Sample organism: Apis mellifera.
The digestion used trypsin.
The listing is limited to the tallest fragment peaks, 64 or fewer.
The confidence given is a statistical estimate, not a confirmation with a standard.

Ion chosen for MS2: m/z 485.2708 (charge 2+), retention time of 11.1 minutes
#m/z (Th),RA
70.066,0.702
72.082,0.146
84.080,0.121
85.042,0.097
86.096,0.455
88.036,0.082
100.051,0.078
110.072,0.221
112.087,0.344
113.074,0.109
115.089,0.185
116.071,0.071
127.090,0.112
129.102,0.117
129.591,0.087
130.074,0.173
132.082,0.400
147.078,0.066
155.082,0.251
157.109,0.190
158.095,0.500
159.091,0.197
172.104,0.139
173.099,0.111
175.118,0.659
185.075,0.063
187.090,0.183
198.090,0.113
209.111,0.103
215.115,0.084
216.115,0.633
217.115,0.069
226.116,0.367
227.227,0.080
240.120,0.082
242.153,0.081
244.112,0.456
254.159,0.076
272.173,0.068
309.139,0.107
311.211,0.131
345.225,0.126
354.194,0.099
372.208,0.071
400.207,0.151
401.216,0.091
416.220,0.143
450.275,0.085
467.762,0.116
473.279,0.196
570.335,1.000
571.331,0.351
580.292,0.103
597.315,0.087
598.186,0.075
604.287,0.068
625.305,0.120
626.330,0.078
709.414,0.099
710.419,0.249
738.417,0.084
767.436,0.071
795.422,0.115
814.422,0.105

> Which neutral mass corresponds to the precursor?
Taking the proton mass 1.00728 off the m/z and then multiplying by 2 gives 968.527 Da.

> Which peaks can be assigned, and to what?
{"imm(P)": 70.066, "imm(L/I)": 86.096, "imm(R-NH3)": 112.087, "int. PG": 155.082, "y1-H2O": 157.109, "y1-NH3": 158.095, "imm(W)": 159.091, "y1": 175.118, "y2-NH3": 215.115, "a2": 216.115, "a2 M+1": 217.115, "int. PGA": 226.116, "b4-H2O(2+)": 240.120, "int. GAI": 242.153, "b2": 244.112, "int. RP": 254.159, "y3": 345.225, "a3": 372.208, "b3": 400.207, "y5": 473.279, "y6": 570.335, "y6 M+1": 571.331, "a6": 597.315, "b6": 625.305, "y7-NH3": 709.414, "b7": 738.417, "a8": 767.436, "b8": 795.422}

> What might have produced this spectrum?
GWRPGAIGR (99%)